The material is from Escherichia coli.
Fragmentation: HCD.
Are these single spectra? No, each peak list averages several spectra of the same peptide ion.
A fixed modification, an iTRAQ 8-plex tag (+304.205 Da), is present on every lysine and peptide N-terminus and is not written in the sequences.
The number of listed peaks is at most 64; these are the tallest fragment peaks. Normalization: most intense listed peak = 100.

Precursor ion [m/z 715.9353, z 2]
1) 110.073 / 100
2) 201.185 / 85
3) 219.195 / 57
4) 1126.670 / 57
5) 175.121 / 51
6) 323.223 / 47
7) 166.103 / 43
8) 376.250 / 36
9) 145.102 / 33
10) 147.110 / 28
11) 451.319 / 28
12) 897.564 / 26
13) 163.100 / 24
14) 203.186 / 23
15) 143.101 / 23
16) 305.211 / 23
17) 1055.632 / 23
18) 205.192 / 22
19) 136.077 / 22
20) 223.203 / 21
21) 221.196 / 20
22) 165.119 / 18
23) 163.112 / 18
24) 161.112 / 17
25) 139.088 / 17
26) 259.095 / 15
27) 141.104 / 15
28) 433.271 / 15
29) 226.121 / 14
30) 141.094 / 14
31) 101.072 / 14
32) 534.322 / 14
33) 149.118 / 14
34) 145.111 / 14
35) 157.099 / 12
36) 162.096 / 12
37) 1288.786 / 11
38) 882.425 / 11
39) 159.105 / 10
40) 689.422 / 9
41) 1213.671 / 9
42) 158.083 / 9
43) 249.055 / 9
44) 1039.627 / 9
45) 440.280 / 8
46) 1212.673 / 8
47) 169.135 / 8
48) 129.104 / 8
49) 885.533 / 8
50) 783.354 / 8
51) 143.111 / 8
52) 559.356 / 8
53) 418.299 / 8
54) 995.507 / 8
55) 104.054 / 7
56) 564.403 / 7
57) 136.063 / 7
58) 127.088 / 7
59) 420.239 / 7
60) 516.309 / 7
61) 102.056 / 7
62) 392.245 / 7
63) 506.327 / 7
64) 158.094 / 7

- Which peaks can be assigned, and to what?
  175.12 [y1+] | 559.36 [y5+] | 897.56 [y8+] | 1055.63 [y10+] | 376.25 [b1+] | 433.27 [b2+] | 534.32 [b3+] | 158.09 [y1-NH3+] | 392.25 [y7-NH3++] | 440.28 [y8-H2O++] | 516.31 [b3-H2O+] | 506.33 [a3+] | 101.07 [imm(Q)] | 305.21 [tag ion]

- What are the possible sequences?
  AGTPQITILGR
Conf.: very strong